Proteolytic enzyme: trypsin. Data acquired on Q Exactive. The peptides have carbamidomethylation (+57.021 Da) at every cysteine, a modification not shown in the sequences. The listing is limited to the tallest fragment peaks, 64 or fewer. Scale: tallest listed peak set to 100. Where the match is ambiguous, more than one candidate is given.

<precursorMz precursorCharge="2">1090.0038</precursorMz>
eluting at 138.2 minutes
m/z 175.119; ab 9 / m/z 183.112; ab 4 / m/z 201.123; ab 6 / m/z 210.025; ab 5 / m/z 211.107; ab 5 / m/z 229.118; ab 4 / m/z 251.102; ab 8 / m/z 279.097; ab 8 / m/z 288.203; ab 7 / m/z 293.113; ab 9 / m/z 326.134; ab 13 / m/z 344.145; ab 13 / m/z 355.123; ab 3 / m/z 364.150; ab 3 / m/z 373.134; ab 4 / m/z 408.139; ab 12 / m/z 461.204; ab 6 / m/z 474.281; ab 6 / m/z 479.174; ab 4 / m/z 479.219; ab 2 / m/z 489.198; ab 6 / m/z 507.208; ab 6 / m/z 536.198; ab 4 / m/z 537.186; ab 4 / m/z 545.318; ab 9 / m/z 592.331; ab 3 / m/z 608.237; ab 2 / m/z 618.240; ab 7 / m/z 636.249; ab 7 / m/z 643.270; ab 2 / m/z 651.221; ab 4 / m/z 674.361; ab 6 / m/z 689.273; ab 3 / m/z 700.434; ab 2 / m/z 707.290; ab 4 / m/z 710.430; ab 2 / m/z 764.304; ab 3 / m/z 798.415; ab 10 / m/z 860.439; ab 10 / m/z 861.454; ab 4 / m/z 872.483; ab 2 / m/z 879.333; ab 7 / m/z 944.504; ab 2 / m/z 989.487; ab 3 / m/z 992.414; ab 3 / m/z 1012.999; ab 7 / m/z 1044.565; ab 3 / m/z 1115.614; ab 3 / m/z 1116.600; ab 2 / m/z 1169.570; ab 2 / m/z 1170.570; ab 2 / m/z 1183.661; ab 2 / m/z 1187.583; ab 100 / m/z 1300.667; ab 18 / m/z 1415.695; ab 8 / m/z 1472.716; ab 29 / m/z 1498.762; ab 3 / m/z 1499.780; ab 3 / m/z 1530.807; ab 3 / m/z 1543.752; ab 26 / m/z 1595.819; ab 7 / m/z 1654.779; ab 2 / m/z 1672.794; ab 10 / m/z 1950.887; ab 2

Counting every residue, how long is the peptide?
It has 18 residues.

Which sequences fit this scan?
EVDYEAGDIPTEWEAWIR (99%)

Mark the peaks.
175.119 [y1], 201.123 [a2], 211.107 [b2-H2O], 229.118 [b2], 251.102 [int DY-CO], 279.097 [int DY], 288.203 [y2], 293.113 [int YE], 326.134 [b3-H2O], 344.145 [b3], 364.150 [int YEA], 373.134 [int EAGD], 408.139 [int DYE], 474.281 [y3], 479.174 [int DYEA], 489.198 [b4-H2O], 507.208 [b4], 545.318 [y4], 618.240 [b5-H2O], 636.249 [b5], 643.270 [int PTEWE], 674.361 [y5], 689.273 [b6-H2O], 707.290 [b6], 764.304 [b7], 860.439 [y6], 879.333 [b8], 989.487 [y7], 992.414 [b9], 1169.570 [y9-H2O], 1170.570 [y9-H2O 13C], 1187.583 [y9], 1300.667 [y10], 1415.695 [y11], 1472.716 [y12], 1543.752 [y13], 1654.779 [y14-H2O], 1672.794 [y14], 1950.887 [y16]

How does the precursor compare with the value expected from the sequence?
Theoretical m/z = 1090.0026, thus error = +1.1 ppm.

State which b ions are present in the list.
b2, b3, b4, b5, b6, b7, b8 and b9.